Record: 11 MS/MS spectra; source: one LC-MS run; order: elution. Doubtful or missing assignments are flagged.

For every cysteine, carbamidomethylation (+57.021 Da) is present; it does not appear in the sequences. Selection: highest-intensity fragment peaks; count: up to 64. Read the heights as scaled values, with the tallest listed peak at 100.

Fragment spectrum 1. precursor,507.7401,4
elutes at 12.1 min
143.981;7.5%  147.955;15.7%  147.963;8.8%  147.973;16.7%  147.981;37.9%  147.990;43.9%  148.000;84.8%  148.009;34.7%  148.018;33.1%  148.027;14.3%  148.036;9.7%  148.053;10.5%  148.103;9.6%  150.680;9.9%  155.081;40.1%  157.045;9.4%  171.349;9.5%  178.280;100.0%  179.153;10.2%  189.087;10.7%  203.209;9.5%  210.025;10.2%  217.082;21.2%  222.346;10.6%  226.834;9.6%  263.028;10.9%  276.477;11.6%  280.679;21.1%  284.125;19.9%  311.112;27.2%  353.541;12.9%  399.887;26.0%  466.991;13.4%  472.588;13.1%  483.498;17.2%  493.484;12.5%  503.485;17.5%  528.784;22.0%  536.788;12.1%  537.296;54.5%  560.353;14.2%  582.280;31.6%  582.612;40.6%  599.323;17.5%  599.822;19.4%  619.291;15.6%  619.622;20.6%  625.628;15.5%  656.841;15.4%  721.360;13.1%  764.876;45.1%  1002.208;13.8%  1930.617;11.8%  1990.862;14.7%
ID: GPESESEDHRASGEVRTGK, probability 90%
Mods: none
Molecular formula: C80H130N28O34
Peaks accounted for: b2 155.08, y5++ 280.68, b3 284.13, y11+++ 399.89, y18++++ 493.48, precursor-NH3++++ 503.49, y5 560.35, y16+++ 582.28, y16+++ M+1 582.61, y11++ 599.32, y11++ M+1 599.82, y12++ 656.84, y13++ 721.36, y14++ 764.88

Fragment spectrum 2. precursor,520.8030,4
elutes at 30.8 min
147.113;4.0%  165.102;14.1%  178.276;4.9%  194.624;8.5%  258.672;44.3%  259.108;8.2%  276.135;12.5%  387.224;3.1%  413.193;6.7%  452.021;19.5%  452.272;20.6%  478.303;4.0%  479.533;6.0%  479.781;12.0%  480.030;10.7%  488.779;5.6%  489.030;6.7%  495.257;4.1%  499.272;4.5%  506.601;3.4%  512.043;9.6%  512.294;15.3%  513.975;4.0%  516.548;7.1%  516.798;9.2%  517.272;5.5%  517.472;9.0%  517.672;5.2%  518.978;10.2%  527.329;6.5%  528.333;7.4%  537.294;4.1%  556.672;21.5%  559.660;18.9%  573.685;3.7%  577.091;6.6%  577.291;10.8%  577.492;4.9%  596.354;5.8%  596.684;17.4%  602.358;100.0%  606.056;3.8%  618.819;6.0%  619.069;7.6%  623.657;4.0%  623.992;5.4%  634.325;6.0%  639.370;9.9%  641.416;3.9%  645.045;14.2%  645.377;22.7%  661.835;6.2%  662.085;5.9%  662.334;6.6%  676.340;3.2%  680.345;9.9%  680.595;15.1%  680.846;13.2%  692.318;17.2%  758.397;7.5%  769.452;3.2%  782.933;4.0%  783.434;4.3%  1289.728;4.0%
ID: FQHILRVLNTNIDGRRK, probability 99%
Mods: none
Molecular formula: C91H154N32O24
Peaks accounted for: y1 147.11, y4++ 258.67, b2-NH3 259.11, b2 276.14, b3 413.19, y15++++ 452.02, y15++++ M+1 452.27, precursor-NH3++++ 516.55, precursor-NH3++++ M+1 516.80, y13+++ 518.98, y9++ 537.29, y14+++ 556.67, y15+++ 602.36, y16+++ 645.05, y16+++ M+1 645.38, y13-NH3++ 769.45, b13++ 782.93, b13++ M+1 783.43

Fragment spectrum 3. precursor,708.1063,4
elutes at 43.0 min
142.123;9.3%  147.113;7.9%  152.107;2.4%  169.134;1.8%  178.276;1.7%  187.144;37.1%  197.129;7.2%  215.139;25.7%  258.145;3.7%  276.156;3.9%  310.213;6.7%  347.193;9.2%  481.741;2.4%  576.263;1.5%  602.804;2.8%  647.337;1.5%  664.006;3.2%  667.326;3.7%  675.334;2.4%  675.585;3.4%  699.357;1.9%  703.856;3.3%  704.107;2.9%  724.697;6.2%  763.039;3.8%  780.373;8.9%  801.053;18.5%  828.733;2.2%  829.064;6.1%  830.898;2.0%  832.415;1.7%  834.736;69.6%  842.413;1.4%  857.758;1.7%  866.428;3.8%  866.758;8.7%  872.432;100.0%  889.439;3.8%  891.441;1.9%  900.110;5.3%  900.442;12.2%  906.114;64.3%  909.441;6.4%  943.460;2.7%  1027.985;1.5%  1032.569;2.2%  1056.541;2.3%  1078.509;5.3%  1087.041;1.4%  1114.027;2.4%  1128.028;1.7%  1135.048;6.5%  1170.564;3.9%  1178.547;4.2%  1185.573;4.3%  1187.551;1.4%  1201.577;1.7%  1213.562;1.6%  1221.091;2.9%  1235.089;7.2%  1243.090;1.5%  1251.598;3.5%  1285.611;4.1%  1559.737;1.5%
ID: ITITNDQNRLTPEEIERMVNDAEK, probability 99%
Mods: none
Molecular formula: C117H197N35O44S
Peaks accounted for: y1 147.11, a2 187.14, b2-H2O 197.13, b2 215.14, y2-H2O 258.15, y2 276.16, b3-H2O 310.21, y3 347.19, y8++ 481.74, y5 576.26, y10++ 602.80, y11++ 667.33, y6 675.33, precursor-NH3++++ 703.86, precursor-NH3++++ M+1 704.11, y18+++ 724.70, y19+++ 763.04, y13++ 780.37, y20+++ 801.05, y14++ 830.90, y21+++ 834.74, y22+++ 872.43, b8 900.44, y23+++ 906.11, b9 1056.54, y19-H2O++ 1135.05, y21-NH3++ 1243.09, y21++ 1251.60, y13 1559.74

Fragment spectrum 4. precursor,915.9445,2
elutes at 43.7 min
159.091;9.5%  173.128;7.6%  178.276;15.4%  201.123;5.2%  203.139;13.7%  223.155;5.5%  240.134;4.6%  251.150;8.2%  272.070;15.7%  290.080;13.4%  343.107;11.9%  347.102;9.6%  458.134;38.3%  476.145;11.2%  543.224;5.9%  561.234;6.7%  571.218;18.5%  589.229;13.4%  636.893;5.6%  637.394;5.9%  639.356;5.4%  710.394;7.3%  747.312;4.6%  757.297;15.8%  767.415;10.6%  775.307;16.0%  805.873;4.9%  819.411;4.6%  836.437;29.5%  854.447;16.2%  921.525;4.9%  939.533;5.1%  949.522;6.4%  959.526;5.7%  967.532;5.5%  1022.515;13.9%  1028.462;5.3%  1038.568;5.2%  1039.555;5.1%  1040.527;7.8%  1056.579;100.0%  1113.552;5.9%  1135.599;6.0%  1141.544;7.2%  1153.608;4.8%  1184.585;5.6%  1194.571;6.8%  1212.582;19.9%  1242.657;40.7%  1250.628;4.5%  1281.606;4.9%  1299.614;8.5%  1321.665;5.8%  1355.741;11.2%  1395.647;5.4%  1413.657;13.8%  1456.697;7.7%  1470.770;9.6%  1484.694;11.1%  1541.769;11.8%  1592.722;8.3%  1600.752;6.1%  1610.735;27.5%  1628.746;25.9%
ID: ECADLWPRIASNAGSIA, probability 99%
Mods: only the fixed ones
Molecular formula: C78H123N23O26S
Peaks accounted for: imm. W 159.09, int SI-CO 173.13, int SI 201.12, y2 203.14, b2-H2O 272.07, b2 290.08, b3-H2O 343.11, int CAD 347.10, b4-H2O 458.13, b4 476.15, a5 561.23, b5-H2O 571.22, b5 589.23, int PRIASN 639.36, a6 747.31, b6-H2O 757.30, b6 775.31, b15-H2O++ 805.87, y10 959.53, b8 1028.46, y11-H2O 1038.57, y11-NH3 1039.56, y11 1056.58, a9 1113.55, b9 1141.54, a10 1184.59, b10-H2O 1194.57, b10 1212.58, y12 1242.66, b11-H2O 1281.61, b11 1299.61, y13 1355.74, b12-H2O 1395.65, b12 1413.66, a13 1456.70, y14 1470.77, b13 1484.69, a15 1600.75, b15-H2O 1610.74, b15 1628.75

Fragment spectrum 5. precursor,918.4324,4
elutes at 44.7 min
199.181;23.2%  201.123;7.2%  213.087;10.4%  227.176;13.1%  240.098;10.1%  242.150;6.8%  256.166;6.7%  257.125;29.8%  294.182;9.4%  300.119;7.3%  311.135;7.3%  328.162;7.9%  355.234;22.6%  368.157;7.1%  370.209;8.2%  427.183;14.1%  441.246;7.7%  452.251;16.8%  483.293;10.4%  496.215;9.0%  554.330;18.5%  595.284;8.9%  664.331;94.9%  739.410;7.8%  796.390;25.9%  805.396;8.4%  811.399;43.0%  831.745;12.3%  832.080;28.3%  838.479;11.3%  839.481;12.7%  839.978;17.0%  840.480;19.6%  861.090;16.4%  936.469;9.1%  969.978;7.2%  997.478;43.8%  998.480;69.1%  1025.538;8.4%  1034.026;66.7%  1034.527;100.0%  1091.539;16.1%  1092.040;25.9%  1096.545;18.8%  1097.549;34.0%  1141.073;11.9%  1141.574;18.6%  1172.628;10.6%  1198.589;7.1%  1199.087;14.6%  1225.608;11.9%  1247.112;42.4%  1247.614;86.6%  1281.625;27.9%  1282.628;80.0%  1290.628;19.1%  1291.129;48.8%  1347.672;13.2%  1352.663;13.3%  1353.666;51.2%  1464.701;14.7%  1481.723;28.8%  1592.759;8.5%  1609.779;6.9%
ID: AAISDSADCSLSPDVDPVLAFQREGFGRQSMSEK, probability 60%
Peaks accounted for: b3 256.17, y22+++ 831.75, y22+++ M+1 832.08, y18++ 1034.03, y18++ M+1 1034.53, y19++ 1091.54, y19++ M+1 1092.04, y20++ 1141.07, y20++ M+1 1141.57, y21++ 1198.59, y21++ M+1 1199.09, y22++ 1247.11, y22++ M+1 1247.61, y23-H2O++ 1281.63, y23++ 1290.63, y23++ M+1 1291.13
Likely interfering peptide: IIQQAGQVWFPDSAFK [z=2] - b2 227.18, y2 294.18, b3 355.23, y4 452.25, b4 483.29, b5 554.33, y6 664.33, b7 739.41, y7 811.40, b8 838.48, y8 997.48, y9 1096.55, y12 1352.66

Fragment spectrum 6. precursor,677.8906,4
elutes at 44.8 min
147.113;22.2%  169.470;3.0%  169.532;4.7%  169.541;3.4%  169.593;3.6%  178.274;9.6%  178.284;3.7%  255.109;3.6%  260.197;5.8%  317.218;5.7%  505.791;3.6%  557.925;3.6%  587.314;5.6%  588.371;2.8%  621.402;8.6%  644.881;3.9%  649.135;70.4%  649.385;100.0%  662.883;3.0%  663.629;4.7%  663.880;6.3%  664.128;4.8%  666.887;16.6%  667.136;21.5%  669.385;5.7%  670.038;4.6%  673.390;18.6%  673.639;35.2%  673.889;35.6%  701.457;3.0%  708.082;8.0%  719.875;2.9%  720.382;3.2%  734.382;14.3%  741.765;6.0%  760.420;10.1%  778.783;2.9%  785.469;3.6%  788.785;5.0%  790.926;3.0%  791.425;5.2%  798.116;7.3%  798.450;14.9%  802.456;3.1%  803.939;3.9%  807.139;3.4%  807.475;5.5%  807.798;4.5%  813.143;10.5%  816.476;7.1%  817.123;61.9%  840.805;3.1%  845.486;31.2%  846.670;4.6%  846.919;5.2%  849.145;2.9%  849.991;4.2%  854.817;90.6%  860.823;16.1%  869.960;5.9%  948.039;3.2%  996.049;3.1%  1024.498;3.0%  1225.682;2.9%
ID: DRTLTPLGREQAELTGLRLASLGLK, probability 99%
Mods: none
Molecular formula: C117H206N36O37
Peaks accounted for: y1 147.11, b2-NH3 255.11, y2 260.20, y3 317.22, b9++ 505.79, b5 587.31, y6 588.37, y12++ 621.40, y24++++ 649.14, y24++++ M+1 649.39, b18+++ 670.04, precursor-H2O++++ 673.39, precursor-NH3++++ 673.64, precursor-NH3++++ M+1 673.89, y7 701.46, y20+++ 708.08, b13++ 734.38, y21+++ 741.77, b21+++ 760.42, y15++ 785.47, b14++ 790.93, b14++ M+1 791.43, b22+++ 798.12, b22+++ M+1 798.45, y23+++ 813.14, b23+++ 817.12, y16++ 849.99, b24+++ 854.82, b16++ 869.96, y18-NH3++ 948.04

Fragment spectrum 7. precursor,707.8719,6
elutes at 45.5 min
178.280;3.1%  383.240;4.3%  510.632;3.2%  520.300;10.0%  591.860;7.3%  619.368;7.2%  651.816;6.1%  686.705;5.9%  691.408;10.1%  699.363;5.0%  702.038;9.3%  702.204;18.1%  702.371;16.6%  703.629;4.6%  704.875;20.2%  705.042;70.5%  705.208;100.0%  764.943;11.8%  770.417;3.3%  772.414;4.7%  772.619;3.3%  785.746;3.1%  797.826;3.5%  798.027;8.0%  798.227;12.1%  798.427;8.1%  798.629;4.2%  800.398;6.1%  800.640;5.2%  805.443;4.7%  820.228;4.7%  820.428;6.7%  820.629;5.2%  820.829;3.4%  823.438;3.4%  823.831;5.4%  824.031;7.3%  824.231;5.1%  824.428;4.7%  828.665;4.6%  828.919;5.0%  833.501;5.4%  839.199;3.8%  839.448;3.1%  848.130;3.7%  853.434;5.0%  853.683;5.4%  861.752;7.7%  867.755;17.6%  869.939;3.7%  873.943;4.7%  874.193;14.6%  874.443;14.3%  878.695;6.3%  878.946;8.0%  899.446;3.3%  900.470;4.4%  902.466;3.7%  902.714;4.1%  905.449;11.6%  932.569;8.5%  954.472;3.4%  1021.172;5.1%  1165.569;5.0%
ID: EQEFRSIFQHIQSAQSQRSPSELFAQHIVTIVHHVK, probability 90%
Mods: none
Molecular formula: C189H293N57O55
Peaks accounted for: y3 383.24, y4 520.30, y10++ 591.86, y5 619.37, b10++ 651.82, y12++ 691.41, precursor-H2O^6 704.88, precursor-NH3^6 705.04, precursor-NH3^6 M+1 705.21, y13++ 764.94, y7 833.50, b22+++ 867.76, b23+++ 905.45, y8 932.57, b24+++ 954.47, b9 1165.57

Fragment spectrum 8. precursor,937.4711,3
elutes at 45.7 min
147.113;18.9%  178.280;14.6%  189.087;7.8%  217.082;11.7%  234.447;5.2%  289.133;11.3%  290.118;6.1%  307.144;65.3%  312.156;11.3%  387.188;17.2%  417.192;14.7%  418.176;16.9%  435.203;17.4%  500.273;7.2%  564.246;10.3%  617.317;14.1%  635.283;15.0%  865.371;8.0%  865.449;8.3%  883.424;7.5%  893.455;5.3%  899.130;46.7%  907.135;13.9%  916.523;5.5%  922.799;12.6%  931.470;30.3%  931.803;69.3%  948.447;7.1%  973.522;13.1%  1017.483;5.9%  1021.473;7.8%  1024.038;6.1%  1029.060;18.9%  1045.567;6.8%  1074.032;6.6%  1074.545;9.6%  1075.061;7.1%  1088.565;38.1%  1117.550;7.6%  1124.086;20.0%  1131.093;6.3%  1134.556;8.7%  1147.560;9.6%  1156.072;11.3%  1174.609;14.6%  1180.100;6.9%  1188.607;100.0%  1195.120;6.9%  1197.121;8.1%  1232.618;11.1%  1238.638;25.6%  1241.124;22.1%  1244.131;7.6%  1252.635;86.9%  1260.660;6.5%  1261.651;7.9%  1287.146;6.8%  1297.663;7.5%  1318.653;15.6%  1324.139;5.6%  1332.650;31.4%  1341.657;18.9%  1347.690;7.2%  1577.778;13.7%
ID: DTLGLFLREGSASTEVLRTEAEQCK, probability 99%
Mods: only the fixed ones
Molecular formula: C118H196N34O43S
Peaks accounted for: y1 147.11, a2 189.09, b2 217.08, y2-H2O 289.13, y2-NH3 290.12, y2 307.14, b3-H2O 312.16, b4 387.19, y3-H2O 417.19, y3-NH3 418.18, y3 435.20, b5 500.27, y4 564.25, y10++ 617.32, y5 635.28, y7 865.37, y23+++ 865.45, y16++ 883.42, y24+++ 899.13, b8 916.52, precursor-H2O+++ 931.47, precursor-NH3+++ 931.80, b18++ 973.52, y18-NH3++ 1017.48, y8 1021.47, b19++ 1024.04, b9 1045.57, y19-NH3++ 1074.03, b20++ 1088.57, b21++ 1124.09, y9 1134.56, y20-NH3++ 1147.56, y20++ 1156.07, b22-NH3++ 1180.10, b22++ 1188.61, y22-NH3++ 1232.62, y22++ 1241.12, b23-NH3++ 1244.13, b23++ 1252.64, b12 1260.66, y23++ 1297.66, b24-NH3++ 1324.14, b24++ 1332.65, b13 1347.69, b15 1577.78

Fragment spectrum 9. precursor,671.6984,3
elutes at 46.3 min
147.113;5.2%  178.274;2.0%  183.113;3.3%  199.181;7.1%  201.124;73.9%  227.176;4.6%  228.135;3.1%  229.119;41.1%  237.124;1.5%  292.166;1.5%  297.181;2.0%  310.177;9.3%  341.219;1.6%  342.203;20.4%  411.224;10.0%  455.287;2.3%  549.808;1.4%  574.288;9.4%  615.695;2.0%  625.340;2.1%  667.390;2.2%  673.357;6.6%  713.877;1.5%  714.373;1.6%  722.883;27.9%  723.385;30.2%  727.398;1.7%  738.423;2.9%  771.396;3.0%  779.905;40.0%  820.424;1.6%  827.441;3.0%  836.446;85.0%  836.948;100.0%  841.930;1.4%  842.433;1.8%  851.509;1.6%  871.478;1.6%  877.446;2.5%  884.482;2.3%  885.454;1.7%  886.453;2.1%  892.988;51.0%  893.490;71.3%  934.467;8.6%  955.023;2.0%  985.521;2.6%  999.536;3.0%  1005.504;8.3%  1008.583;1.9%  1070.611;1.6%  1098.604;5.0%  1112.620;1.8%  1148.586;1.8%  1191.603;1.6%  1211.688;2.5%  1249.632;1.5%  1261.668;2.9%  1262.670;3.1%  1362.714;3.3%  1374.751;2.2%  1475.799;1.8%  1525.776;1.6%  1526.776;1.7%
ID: DLILNPRSVAGGFVYTYK, probability 99%
Mods: none
Molecular formula: C94H145N23O26
Peaks accounted for: y1 147.11, int LI-CO 199.18, a2 201.12, int LI 227.18, int LN 228.14, b2 229.12, y2-H2O 292.17, y2 310.18, int ILN 341.22, b3 342.20, y3 411.22, b4 455.29, y4 574.29, y5 673.36, y13-H2O++ 713.88, y13-NH3++ 714.37, y13++ 722.88, y13++ M+1 723.39, y14-NH3++ 771.40, y14++ 779.91, y6 820.42, y15-H2O++ 827.44, y15++ 836.45, y15++ M+1 836.95, y7 877.45, y16-NH3++ 884.48, y16++ 892.99, y16++ M+1 893.49, y8 934.47, y9 1005.50, b9 1008.58, y11 1191.60

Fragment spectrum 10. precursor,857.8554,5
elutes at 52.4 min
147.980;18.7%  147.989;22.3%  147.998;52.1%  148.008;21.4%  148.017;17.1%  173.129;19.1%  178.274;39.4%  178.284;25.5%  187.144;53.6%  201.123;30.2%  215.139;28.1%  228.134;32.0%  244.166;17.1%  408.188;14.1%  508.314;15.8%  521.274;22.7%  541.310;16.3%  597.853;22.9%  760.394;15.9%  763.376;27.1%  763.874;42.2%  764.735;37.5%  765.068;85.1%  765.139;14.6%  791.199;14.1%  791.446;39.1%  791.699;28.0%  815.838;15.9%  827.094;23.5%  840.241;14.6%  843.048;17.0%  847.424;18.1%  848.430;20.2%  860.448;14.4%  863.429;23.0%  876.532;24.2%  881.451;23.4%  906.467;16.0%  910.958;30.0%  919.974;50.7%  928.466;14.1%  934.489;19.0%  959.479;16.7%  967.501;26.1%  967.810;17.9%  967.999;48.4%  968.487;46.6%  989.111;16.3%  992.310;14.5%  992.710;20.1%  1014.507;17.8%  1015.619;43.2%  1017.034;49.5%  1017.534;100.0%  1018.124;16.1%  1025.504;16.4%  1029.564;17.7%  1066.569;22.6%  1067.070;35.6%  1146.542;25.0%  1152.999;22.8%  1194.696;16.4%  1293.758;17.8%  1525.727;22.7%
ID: VQTAALRAVGNIVTGTDEQTQVVLNCDALSHFPALLTHPK, probability 90%
Mods: only the fixed ones
Molecular formula: C187H306N54O59S
Peaks accounted for: b2 228.13, y2 244.17, b11++ 541.31, b12++ 597.85, y8 876.53, y16++ 910.96, y17++ 967.50, y17++ M+1 968.00, y18++ 1017.03, y18++ M+1 1017.53, y19++ 1066.57, y19++ M+1 1067.07, b12 1194.70, b13 1293.76

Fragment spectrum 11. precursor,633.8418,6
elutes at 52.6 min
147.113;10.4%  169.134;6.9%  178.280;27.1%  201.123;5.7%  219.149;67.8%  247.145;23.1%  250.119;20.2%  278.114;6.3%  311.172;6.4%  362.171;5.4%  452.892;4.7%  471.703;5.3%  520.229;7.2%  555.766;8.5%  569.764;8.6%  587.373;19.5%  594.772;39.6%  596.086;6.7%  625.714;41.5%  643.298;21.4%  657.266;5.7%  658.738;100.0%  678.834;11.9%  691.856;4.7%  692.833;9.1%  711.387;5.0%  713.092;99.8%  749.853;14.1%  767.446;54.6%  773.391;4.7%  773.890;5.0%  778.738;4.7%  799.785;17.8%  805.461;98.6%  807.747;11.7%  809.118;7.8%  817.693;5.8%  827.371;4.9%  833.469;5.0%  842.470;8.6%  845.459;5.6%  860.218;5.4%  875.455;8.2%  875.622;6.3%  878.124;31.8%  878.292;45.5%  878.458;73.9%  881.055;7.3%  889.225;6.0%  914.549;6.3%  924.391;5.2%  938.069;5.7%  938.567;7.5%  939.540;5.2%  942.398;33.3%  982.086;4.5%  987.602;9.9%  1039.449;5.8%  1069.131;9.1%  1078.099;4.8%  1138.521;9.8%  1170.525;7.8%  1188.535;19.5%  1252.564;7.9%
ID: FVDGLM[+15.9949]IHSGDPVNYYVDTAVRHVLLRQGVLGIK, probability 90%
Mods: oxidation on M6
Molecular formula: C172H273N47O48S
Peaks accounted for: y1 147.11, a2 219.15, b2 247.15, int NY-CO 250.12, int NY 278.11, int PVN 311.17, b3 362.17, y16+++ 587.37, b11++ 594.77, y17+++ 625.71, b12++ 643.30, y18+++ 658.74, b13++ 692.83, y19+++ 713.09, b14++ 749.85, y20+++ 767.45, y21+++ 805.46, y17++ 938.07, y17++ M+1 938.57, y18++ 987.60, y19++ 1069.13, b11-H2O 1170.53, b11 1188.54

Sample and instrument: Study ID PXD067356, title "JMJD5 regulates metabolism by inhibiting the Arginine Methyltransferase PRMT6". The study covers Homo sapiens and Mus musculus. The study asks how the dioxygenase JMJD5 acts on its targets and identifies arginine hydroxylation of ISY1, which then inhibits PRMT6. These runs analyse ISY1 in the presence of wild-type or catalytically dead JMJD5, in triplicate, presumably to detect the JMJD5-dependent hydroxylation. PAC digest on HILIC beads (KingFisher) with trypsin; nanoLC on 25 cm Aurora C18 column, 70 min gradient; Orbitrap Fusion Lumos, DIA mode (45 windows). The sample: genotype: JMJD5 catalytically dead mutant. Proteolytic enzyme: trypsin. Fragmentation: HCD; instrument: Orbitrap Fusion Lumos.